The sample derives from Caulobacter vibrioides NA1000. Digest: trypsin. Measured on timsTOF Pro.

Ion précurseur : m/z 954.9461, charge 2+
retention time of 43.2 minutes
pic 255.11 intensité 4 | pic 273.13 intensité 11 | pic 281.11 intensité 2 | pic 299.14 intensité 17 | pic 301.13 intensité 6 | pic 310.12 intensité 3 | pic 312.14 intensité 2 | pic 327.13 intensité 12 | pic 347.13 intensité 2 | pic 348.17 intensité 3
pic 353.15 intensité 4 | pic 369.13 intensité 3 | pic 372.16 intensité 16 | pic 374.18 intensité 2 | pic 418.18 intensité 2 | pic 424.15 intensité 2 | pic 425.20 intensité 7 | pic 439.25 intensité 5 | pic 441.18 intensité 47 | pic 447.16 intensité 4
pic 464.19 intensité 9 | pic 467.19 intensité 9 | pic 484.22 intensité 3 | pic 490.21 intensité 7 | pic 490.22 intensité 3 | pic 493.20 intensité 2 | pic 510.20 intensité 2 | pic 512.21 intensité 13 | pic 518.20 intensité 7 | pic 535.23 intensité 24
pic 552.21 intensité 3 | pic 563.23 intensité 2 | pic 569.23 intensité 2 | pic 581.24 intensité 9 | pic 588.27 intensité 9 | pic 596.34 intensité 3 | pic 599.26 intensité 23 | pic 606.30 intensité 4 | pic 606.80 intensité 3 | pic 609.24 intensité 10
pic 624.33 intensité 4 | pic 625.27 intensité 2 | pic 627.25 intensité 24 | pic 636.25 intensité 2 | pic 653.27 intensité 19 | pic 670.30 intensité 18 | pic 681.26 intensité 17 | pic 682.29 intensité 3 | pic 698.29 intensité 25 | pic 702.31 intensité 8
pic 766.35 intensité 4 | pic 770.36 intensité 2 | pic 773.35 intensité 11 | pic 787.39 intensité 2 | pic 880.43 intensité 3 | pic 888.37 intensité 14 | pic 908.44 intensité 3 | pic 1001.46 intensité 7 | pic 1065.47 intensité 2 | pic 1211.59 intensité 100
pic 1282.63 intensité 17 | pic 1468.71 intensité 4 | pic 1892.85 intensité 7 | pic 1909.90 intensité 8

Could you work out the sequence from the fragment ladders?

For precursor m/z 954.9461 and charge 2+: neutral mass 1907.878 Da.

In the y series, reading runs from the C-terminus and begins at water plus a proton (19.018):
y ion 425.20: +406.18 = unidentified residues
y ion 588.27: +163.07 = Y
y ion 702.31: +114.04 = N
y ion 773.35: +71.04 = A
y ion 888.37: +115.02 = D
y ion 1001.46: +113.09 = L/I
y ion 1211.59: +210.13 = maybe L/I + P; order not shown
y ion 1282.63: +71.04 = A
y ion 1468.71: +186.08 = W
Difference between MH+ and the last y ion: 440.17 = unidentified residues

Reading from the N-terminal end, the b series starts at a proton (1.007):
b2 327.13: +326.12 = tentatively Y + Y
b3 441.18: +114.05 = N
b4 627.25: +186.07 = W
b5 698.29: +71.04 = A
b7 908.44: +210.15 = maybe L/I + P; order not shown

These singly charged ions give only part of the sequence: (326.12 Da)NWA(210.15 Da)LDANY(406.18 Da). Leu and Ile weigh the same, so both are written L.

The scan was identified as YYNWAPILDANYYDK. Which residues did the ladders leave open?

326.12: YY, 326.127 by calculation
210.15: PI, 210.137 by calculation
406.18: YDK, 406.185 by calculation
The whole peptide comes to 1907.873 Da, against 1907.878 measured.

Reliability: firm, 99%
Interpreted peaks: [(1211.59, "y10"), (441.18, "b3"), (698.29, "b5"), (627.25, "b4"), (535.23, "internal YNWA"), (599.26, "a4"), (670.30, "a5"), (299.14, "a2"), (681.26, "b5-NH3"), (1282.63, "y11"), (372.16, "internal NWA"), (888.37, "y7"), (512.21, "internal ANYY"), (327.13, "b2"), (773.35, "y6"), (273.13, "internal NW-CO"), (609.24, "b4-H2O"), (464.19, "internal YNW"), (588.27, "y4"), (702.31, "y5"), (1001.46, "y8"), (425.20, "y3"), (301.13, "internal NW"), (439.25, "internal PILD"), (1468.71, "y12"), (606.30, "y10++"), (908.44, "b7"), (880.43, "a7"), (424.15, "b3-NH3")]